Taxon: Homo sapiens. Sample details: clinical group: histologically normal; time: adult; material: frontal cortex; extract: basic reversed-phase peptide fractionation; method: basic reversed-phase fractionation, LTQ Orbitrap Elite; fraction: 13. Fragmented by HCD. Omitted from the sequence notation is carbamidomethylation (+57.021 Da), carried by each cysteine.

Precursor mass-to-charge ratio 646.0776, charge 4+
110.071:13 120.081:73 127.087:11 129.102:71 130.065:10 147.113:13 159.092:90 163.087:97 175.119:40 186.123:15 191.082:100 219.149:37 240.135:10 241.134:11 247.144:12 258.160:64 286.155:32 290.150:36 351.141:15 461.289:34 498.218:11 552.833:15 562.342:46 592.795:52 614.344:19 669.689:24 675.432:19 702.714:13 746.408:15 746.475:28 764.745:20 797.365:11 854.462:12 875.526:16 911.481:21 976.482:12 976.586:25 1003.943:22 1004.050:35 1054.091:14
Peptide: [Carbamyl]-FVWVGKDSQEEEKTEALTSAKR - probable, 90%
Molecular formula: C112H177N31O39
Mass error: -0.3 ppm
Source protein: Gelsolin (GSN, P06396)
Position in protein: 708-729
Species: Homo sapiens
Neutral mass: 2580.281 Da
Fragment assignments: immonium F at 120.081 | immonium W at 159.092 | a1 at 163.087 | y1 at 175.119 | int. GK at 186.123 | b1 at 191.082 | int. VW-CO at 258.160 | int. VW at 286.155 | b2 at 290.150 | y4 at 461.289 | y10++ at 552.833 | y5 at 562.342 | y18+++ at 669.689 | y6 at 675.432